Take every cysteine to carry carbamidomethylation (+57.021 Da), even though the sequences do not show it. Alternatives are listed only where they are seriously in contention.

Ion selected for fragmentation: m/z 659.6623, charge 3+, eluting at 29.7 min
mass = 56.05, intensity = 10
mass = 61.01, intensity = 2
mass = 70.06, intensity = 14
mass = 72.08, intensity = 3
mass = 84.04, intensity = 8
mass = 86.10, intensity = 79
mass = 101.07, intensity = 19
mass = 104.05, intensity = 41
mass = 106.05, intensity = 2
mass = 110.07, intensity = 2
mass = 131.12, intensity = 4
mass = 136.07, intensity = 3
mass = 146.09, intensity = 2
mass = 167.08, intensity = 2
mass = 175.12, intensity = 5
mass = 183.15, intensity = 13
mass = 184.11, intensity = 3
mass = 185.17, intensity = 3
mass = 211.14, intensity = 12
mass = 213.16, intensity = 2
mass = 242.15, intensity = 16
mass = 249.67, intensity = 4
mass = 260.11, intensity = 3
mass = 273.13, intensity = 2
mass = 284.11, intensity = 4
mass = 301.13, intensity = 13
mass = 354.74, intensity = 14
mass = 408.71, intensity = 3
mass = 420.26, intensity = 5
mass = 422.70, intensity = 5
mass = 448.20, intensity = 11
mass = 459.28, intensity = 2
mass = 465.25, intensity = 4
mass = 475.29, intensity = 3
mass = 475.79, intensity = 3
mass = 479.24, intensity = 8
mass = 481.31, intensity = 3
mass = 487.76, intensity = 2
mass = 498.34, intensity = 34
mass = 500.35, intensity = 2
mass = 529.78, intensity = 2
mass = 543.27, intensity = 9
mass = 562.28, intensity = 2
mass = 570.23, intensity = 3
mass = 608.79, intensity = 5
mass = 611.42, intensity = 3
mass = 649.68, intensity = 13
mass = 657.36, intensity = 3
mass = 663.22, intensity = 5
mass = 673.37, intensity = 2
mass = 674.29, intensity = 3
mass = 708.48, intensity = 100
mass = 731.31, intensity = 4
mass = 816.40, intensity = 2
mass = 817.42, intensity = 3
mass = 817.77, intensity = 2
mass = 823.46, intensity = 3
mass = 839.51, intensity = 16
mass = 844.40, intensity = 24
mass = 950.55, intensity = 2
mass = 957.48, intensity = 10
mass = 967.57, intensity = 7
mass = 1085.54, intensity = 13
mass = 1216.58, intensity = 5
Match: none found
Precursor neutral mass: 1975.965 Da

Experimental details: Digested with trypsin. The experiment used CID for fragmentation.